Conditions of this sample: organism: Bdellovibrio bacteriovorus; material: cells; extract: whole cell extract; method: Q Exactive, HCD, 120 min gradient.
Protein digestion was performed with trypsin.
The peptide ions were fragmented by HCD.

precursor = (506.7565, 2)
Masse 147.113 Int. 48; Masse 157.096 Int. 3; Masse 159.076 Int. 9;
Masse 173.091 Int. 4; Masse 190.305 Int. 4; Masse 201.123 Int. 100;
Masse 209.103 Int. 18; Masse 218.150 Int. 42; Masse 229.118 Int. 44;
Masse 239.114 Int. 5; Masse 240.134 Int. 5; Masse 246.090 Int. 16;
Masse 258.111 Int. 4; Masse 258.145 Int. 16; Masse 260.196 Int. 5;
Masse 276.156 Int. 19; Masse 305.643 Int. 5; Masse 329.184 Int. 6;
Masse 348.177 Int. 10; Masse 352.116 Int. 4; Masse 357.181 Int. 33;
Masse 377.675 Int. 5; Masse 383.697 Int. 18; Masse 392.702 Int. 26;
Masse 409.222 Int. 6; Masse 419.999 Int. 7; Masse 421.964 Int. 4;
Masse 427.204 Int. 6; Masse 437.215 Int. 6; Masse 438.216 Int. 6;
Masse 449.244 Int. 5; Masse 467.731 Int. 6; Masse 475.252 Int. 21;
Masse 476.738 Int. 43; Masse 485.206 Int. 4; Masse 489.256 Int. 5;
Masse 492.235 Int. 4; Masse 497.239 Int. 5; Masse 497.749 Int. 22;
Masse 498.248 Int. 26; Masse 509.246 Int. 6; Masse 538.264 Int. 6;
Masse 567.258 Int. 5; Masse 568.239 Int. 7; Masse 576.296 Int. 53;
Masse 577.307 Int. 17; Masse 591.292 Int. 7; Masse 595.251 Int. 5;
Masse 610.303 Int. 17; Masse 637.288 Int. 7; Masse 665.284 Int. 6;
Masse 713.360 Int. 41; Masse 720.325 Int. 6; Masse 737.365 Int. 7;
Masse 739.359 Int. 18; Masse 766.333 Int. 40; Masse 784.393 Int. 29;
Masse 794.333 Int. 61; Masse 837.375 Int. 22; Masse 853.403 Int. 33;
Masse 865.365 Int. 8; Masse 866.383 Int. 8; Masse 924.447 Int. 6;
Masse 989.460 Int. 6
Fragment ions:
147.113: y1+
276.156: y2+
475.252: y4+
576.296: y5+
713.360: y6+
357.181: y6++
784.393: y7+
392.702: y7++
449.244: y8++
229.118: b2+
437.215: b4+
538.264: b5+
737.365: b7+
258.145: y2-H2O+
348.177: y6-H2O++
383.697: y7-H2O++
591.292: b6-H2O+
720.325: b7-NH3+
201.123: a2+
409.222: a4+
497.749: parent-H2O++
498.248: parent-NH3++
173.091: int(TA)
209.103: int(AH)
239.114: int(HT)
258.111: int(QE)
Match: DLAHTAQEK (secure)
Modifications: none; Explained intensity: 55%; Backbone bonds with an ion: 7 of 8; Protein match: Chemotaxis protein (B9G79_03390, A0A1Z3N5B9); Location: 312-320; Observed mass: 1011.498 Da; Residues whose order the peaks leave open: A6-Q7